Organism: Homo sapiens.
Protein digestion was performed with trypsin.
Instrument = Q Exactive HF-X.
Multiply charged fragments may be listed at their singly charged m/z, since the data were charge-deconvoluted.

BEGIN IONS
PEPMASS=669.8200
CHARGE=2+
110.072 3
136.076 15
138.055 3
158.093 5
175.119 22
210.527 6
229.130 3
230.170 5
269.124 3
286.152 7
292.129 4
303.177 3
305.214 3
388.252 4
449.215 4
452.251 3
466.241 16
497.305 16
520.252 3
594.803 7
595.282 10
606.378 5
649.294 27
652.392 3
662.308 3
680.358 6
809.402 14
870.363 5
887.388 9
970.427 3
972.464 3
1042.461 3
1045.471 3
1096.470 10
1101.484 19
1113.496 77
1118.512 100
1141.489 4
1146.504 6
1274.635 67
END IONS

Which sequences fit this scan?
[TMTpro]-M[Oxidation]YEEYQR, almost certain

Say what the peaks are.
- 136.076: Y immonium
- 158.093: y1-NH3+
- 175.119: y1+
- 286.152: y2-NH3+
- 303.177: y2+
- 305.214: cleaved tag
- 449.215: y3-NH3+
- 452.251: b1+
- 466.241: y3+
- 595.282: y4+
- 680.358: b3-CH4SO+
- 809.402: b4-CH4SO+
- 870.363: y6-NH3+
- 887.388: y6+
- 972.464: b5-CH4SO+
- 1146.504: b6-H2O+

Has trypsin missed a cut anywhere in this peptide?
It has none.

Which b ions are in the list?
b1.